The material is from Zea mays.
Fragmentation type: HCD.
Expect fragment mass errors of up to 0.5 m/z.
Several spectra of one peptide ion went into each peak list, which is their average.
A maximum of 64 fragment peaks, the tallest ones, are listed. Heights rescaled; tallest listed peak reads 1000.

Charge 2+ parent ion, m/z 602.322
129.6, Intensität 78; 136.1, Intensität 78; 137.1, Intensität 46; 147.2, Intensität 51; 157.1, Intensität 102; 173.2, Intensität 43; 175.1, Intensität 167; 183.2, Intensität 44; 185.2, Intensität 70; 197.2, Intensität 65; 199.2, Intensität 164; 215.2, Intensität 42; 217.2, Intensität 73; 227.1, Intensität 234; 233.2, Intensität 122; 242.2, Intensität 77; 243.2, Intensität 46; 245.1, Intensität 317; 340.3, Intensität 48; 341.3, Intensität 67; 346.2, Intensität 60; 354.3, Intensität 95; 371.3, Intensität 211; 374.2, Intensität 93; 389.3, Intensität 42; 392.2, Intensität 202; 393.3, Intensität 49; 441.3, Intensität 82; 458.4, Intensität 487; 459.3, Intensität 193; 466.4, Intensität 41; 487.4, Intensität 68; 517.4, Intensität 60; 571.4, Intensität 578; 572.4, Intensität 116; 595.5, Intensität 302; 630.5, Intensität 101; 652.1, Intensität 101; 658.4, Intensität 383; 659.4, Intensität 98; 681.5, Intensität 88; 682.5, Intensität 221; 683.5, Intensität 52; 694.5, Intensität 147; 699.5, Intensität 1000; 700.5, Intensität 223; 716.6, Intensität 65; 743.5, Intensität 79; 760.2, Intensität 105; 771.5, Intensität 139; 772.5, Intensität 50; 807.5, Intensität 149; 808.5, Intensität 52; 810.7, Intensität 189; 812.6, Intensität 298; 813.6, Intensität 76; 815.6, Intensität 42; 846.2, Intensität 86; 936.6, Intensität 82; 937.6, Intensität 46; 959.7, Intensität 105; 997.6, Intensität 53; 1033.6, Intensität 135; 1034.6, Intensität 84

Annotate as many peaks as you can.
y1 +R (175.1); y3 +PV (371.3); y4 +S (458.4); y5 +L (571.4); y6 +Q (699.5); y7 +I (812.6); y8 +F (959.7); b2 +ED (245.1); b3 +F (392.2); y1-H2O (157.1); y3-NH3 (354.3); y4-NH3 (441.3); y6-H2O (681.5); y6-NH3 (682.5); y6-H2O(2+) (341.3); b2-H2O (227.1); b3-H2O (374.2); b4-H2O (487.4); a2 (217.2); b3 iso1 (393.3); y4 iso1 (459.3); y5 iso1 (572.4); y6-NH3 iso1 (683.5); y6 iso1 (700.5); y7 iso1 (813.6)

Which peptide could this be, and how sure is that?
EDFIQLSPVR
Match confidence: 99%

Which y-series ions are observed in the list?
y1, y3, y4, y5, y6, y7 and y8.

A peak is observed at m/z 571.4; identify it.
The signal at m/z 571.4 corresponds to y5, namely the last 5 residues (LSPVR), charge 1+.